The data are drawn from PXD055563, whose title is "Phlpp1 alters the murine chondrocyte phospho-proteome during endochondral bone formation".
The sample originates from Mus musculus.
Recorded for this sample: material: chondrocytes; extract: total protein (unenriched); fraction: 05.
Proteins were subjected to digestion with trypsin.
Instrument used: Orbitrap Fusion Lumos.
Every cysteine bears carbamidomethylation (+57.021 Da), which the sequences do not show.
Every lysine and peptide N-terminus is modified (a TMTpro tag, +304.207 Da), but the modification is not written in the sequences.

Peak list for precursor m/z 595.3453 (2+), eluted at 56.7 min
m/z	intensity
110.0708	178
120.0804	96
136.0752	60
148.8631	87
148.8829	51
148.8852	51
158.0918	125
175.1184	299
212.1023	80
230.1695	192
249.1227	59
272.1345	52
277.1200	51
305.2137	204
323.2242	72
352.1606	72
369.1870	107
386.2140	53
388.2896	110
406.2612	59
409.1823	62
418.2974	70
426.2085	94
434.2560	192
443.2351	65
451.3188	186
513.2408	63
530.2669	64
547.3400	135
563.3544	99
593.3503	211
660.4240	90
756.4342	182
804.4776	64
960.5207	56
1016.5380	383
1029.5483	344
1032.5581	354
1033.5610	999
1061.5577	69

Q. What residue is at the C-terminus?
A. R (arginine).

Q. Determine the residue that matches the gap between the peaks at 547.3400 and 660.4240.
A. Subtraction gives 113.0840, which matches the residue mass of leucine or isoleucine (L/I) (113.0841).

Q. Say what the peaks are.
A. 158.0918 y1-NH3, 175.1184 y1, 272.1345 y2-NH3, 305.2137 intact tag, 369.1870 y3-NH3, 386.2140 y3, 406.2612 a1, 426.2085 y4-NH3, 434.2560 b1, 443.2351 y4, 513.2408 y5-NH3, 530.2669 y5, 547.3400 b2, 660.4240 b3, 756.4342 y7, 804.4776 b5

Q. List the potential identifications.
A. ELLSGPNR [very high]

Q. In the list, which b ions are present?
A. b1, b2, b3 and b5.

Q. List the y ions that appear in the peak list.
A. y1, y3, y4, y5 and y7.